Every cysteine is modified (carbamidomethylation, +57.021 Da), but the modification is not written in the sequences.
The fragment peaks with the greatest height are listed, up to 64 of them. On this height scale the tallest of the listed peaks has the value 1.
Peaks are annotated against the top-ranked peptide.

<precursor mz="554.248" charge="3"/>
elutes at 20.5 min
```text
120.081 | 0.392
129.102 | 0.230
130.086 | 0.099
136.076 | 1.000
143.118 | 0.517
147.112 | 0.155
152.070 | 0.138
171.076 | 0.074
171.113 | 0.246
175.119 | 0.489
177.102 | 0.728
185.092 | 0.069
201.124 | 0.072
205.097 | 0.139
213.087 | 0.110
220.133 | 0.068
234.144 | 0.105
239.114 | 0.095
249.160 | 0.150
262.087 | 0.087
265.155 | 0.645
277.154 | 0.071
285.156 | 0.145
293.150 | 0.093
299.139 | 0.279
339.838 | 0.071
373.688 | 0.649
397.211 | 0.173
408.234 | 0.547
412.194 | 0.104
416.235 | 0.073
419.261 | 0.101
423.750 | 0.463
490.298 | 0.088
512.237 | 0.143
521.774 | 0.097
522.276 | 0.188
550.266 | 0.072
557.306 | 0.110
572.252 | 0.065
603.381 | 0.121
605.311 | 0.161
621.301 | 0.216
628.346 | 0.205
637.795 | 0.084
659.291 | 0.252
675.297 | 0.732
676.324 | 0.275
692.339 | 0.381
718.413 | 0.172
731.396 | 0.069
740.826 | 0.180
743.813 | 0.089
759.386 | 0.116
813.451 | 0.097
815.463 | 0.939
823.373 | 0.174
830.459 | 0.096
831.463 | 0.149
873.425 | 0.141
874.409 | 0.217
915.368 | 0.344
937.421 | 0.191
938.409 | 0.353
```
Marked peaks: 175.119 y1+ +R, 373.688 y5++, 915.368 b7+, 743.813 b11++, 659.291 y10-NH3++, 740.826 y11-NH3++, 299.139 a2+, 136.076 immonium Y
Top candidate: YYAMDRDNRWDR, 0.60; or anything else, 0.40
Observed mass: 1659.722 Da
Probably mixed in: AVNMAADM[Oxidation]IR (2+, m/z 554.27): 171.113 b2+, 285.156 b3+, 550.266 y4+, 621.301 y5+, 692.339 y6+, 937.421 y8+

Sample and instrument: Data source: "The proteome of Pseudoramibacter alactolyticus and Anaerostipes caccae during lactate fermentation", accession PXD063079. The study's record names Anaerostipes caccae and Pseudoramibacter alactolyticus. The sample: material: cells; time: mid-exponential phase. Digested with trypsin. Spectra were acquired by HCD fragmentation; the instrument was Q Exactive.